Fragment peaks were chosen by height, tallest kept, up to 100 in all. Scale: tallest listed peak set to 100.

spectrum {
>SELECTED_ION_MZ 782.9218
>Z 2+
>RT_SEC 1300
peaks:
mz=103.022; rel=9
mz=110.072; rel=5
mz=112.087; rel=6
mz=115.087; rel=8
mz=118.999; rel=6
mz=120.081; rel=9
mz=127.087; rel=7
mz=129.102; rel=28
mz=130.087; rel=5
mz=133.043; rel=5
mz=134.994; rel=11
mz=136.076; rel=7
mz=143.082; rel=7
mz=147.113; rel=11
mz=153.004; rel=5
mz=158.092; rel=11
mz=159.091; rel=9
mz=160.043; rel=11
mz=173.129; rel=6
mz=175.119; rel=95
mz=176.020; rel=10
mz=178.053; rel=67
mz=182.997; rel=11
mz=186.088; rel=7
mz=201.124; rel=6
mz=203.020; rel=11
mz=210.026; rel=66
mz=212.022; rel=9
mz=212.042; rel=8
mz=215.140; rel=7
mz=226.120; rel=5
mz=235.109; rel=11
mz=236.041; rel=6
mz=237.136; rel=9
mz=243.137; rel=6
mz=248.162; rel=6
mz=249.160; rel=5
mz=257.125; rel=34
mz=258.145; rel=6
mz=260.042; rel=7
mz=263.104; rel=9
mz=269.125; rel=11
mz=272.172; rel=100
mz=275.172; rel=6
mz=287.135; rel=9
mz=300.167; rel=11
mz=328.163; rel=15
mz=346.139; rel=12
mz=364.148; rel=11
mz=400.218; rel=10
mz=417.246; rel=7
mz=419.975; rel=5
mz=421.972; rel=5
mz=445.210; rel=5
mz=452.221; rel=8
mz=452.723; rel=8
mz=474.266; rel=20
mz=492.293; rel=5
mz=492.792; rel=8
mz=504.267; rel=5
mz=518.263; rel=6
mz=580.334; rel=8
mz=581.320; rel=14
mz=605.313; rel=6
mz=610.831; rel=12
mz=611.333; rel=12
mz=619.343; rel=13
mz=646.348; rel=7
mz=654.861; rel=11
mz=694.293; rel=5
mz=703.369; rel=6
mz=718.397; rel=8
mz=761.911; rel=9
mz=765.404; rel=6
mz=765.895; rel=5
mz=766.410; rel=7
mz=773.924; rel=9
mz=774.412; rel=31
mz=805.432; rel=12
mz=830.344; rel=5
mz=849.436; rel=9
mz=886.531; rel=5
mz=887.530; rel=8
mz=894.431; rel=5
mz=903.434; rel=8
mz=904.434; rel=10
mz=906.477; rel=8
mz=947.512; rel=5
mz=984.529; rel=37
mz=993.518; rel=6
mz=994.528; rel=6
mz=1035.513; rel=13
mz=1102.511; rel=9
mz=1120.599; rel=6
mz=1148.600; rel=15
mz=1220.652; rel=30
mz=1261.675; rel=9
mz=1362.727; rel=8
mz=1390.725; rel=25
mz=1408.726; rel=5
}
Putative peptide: AANAPRPGNWILER
Assignment confidence: 0.99
Precursor mass error: +1.3 ppm
Share of listed intensity explained: 40%
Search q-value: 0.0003
Protein: Laminin subunit alpha-1 (LAMA1, P25391)
Observed mass: 1563.829 Da
Interpreted peaks:
m/z 112.087: immonium R-NH3
m/z 115.087: a2+
m/z 143.082: b2+
m/z 158.092: y1-NH3+
m/z 159.091: immonium W
m/z 175.119: y1+
m/z 257.125: b3+
m/z 269.125: int. PGN
m/z 287.135: y2-NH3+
m/z 300.167: a4+
m/z 328.163: b4+
m/z 400.218: y3-NH3+
m/z 417.246: y3+
m/z 518.263: b10++
m/z 581.320: b6+
m/z 610.831: y10-NH3++
m/z 611.333: y10-NH3++ iso1
m/z 619.343: y10++
m/z 646.348: y11-NH3++
m/z 654.861: y11++
m/z 703.369: y12-NH3++
m/z 773.924: p-H2O++
m/z 774.412: p-NH3++
m/z 849.436: b9+
m/z 984.529: y8+
m/z 1035.513: b10+
m/z 1120.599: a11+
m/z 1148.600: b11+
m/z 1220.652: y10-NH3+
m/z 1261.675: b12+
m/z 1362.727: a13+
m/z 1390.725: b13+

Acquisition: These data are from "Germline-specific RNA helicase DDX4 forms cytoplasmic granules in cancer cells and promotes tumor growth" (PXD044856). This sample is of Homo sapiens origin. The peptides result from digestion with trypsin. Instrument and fragmentation method: LTQ Orbitrap Elite, HCD.